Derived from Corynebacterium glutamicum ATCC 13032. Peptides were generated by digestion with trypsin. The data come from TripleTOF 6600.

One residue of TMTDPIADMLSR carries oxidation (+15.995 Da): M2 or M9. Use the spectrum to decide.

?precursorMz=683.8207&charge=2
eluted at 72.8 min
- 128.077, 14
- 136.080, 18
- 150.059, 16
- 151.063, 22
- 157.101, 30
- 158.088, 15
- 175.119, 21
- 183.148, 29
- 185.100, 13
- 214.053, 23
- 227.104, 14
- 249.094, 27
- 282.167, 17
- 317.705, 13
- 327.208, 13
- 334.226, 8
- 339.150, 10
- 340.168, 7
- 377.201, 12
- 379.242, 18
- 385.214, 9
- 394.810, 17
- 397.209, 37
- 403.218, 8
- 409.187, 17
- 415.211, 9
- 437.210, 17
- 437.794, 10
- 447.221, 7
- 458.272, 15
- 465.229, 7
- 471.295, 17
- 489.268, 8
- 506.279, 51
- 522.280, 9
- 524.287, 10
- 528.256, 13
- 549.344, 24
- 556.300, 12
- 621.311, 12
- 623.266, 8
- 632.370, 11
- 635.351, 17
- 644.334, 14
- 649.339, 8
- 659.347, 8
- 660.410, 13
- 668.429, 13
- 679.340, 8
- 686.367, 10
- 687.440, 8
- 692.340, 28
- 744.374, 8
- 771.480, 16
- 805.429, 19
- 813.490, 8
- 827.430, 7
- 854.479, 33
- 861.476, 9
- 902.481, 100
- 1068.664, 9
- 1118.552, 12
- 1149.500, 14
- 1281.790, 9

Position of the modification: M2. Written out: TM[+15.9949]TDPIADMLSR. When tested against y4 at 506.279, y6 at 692.340 and y8 at 902.481, the placement at M2 holds and the placement at M9 does not.

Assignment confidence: 99%
Annotated peaks:
- 175.119: y1
- 249.094: b2
- 397.209: int. DPIA
- 403.218: y7^2+
- 506.279: y4
- 621.311: y5
- 692.340: y6
- 805.429: y7
- 902.481: y8
- 1118.552: y10